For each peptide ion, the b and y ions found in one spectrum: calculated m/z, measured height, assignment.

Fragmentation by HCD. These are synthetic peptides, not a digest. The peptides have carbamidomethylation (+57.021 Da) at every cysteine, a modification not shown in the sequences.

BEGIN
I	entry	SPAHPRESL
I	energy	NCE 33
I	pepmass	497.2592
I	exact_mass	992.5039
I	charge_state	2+
110.071; 160 (imm. H)
132.102; 10 (y1)
185.092; 150 (b2)
256.129; 60 (b3)
369.698; 270 (y6++)
388.196; 20 (b7++)
393.188; 120 (b4)
405.217; 60 (y7++)
431.712; 30 (b8++)
453.743; 240 (y8++)
504.278; 30 (y4)
601.330; 999 (y5)
738.389; 300 (y6)
809.426; 310 (y7)
906.479; 30 (y8)
END

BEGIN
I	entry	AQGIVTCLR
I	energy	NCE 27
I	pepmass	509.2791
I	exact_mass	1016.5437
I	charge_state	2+
175.119; 20 (y1)
200.103; 450 (b2)
257.124; 240 (b3)
288.203; 20 (y2)
324.679; 10 (y5++)
370.208; 80 (b4)
381.221; 20 (y6++)
448.234; 50 (y3)
469.277; 10 (b5)
473.761; 30 (y8++)
549.281; 260 (y4)
648.350; 609 (y5)
761.434; 100 (y6)
818.455; 999 (y7)
END

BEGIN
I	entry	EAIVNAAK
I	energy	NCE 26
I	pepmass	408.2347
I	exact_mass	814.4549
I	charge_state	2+
147.113; 220 (y1)
201.087; 120 (b2)
218.150; 130 (y2)
251.653; 30 (y5++)
289.187; 150 (y3)
308.195; 110 (y6++)
403.230; 679 (y4)
502.298; 999 (y5)
615.382; 380 (y6)
686.420; 30 (y7)
END

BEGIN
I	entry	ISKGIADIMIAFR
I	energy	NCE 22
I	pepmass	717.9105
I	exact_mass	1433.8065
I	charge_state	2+
175.119; 210 (y1)
329.218; 280 (b3)
386.240; 140 (b4)
393.224; 150 (y3)
499.324; 440 (b5)
506.309; 110 (y4)
570.361; 140 (b6)
617.852; 999 (y11++)
637.349; 130 (y5)
661.368; 599 (y12++)
685.388; 200 (b7)
750.433; 180 (y6)
798.472; 140 (b8)
865.460; 270 (y7)
929.512; 70 (b9)
936.497; 719 (y8)
1049.581; 150 (y9)
1106.603; 829 (y10)
1234.698; 100 (y11)
END

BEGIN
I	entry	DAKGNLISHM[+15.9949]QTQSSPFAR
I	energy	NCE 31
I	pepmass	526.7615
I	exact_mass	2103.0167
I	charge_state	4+
175.119; 110 (y1)
187.071; 20 (b2)
245.642; 280 (y4++)
289.158; 10 (y5++)
300.161; 20 (b6++)
315.166; 30 (b3)
356.703; 30 (b7++)
393.224; 150 (y3)
438.215; 40 (b12+++)
468.749; 30 (b9++)
486.231; 100 (b5)
490.277; 999 (y4)
509.912; 10 (b14+++)
542.266; 50 (b10++)
577.309; 150 (y5)
597.293; 10 (y16+++)
599.315; 280 (b6)
606.296; 120 (b11++)
656.819; 100 (b12++)
664.341; 350 (y6)
712.399; 40 (b7)
720.849; 60 (b13++)
792.400; 60 (y7)
936.490; 10 (b9)
END

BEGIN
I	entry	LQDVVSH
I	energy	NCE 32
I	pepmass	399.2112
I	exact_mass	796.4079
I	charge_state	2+
156.077; 809 (y1)
221.126; 20 (y4++)
242.150; 130 (b2)
243.109; 999 (y2)
342.177; 290 (y3)
357.177; 60 (b3)
441.246; 100 (y4)
556.273; 290 (y5)
684.331; 60 (y6)
END

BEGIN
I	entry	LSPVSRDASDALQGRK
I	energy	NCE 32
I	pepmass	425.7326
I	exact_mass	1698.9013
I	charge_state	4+
147.113; 40 (y1)
201.123; 300 (b2)
244.651; 50 (y4++)
301.193; 110 (y5++)
336.711; 160 (y6++)
360.235; 410 (y3)
394.225; 30 (y7++)
435.229; 100 (y12+++)
437.741; 20 (y8++)
468.251; 180 (y13+++)
488.294; 999 (y4)
500.602; 340 (y14+++)
529.613; 40 (y15+++)
601.378; 300 (y5)
608.823; 20 (y11++)
652.339; 410 (y12++)
672.415; 150 (y6)
701.873; 440 (y13++)
750.400; 20 (y14++)
787.442; 60 (y7)
874.474; 30 (y8)
945.511; 10 (y9)
1060.538; 10 (y10)
END

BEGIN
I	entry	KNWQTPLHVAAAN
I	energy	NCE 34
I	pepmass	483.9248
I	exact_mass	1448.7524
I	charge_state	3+
133.061; 969 (y1)
204.098; 70 (y2)
243.145; 40 (b2)
279.145; 20 (b4++)
429.224; 30 (b3)
503.267; 999 (b8++)
552.801; 390 (b9++)
557.283; 50 (b4)
588.320; 440 (b10++)
623.838; 280 (b11++)
658.331; 50 (b5)
659.357; 50 (b12++)
868.468; 300 (b7)
1005.526; 80 (b8)
END

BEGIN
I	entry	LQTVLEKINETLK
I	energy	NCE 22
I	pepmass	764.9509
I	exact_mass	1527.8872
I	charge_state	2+
147.113; 337 (y1)
242.150; 674 (b2)
260.197; 146 (y2)
343.198; 314 (b3)
361.245; 180 (y3)
442.266; 236 (b4)
490.287; 45 (y4)
555.350; 146 (b5)
593.856; 67 (y10++)
604.330; 247 (y5)
644.380; 999 (y11++)
684.393; 146 (b6)
691.898; 34 (b12++)
708.409; 247 (y12++)
717.414; 348 (y6)
812.488; 112 (b7)
845.509; 449 (y7)
925.572; 101 (b8)
974.552; 618 (y8)
1087.636; 662 (y9)
1168.657; 135 (b10)
1186.704; 225 (y10)
1269.705; 123 (b11)
1287.752; 629 (y11)
1382.789; 146 (b12)
END

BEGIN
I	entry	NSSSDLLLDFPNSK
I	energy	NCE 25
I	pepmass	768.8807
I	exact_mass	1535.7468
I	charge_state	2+
147.113; 50 (y1)
202.082; 470 (b2)
234.145; 50 (y2)
289.114; 60 (b3)
348.188; 30 (y3)
376.146; 20 (b4)
445.241; 849 (y4)
491.173; 170 (b5)
592.309; 639 (y5)
604.257; 200 (b6)
668.343; 10 (y12++)
707.336; 759 (y6)
711.859; 20 (y13++)
717.341; 210 (b7)
820.420; 999 (y7)
830.425; 80 (b8)
933.504; 719 (y8)
945.452; 110 (b9)
1046.588; 220 (y9)
1092.521; 80 (b10)
1161.615; 220 (y10)
1248.647; 330 (y11)
1335.679; 310 (y12)
1422.711; 10 (y13)
END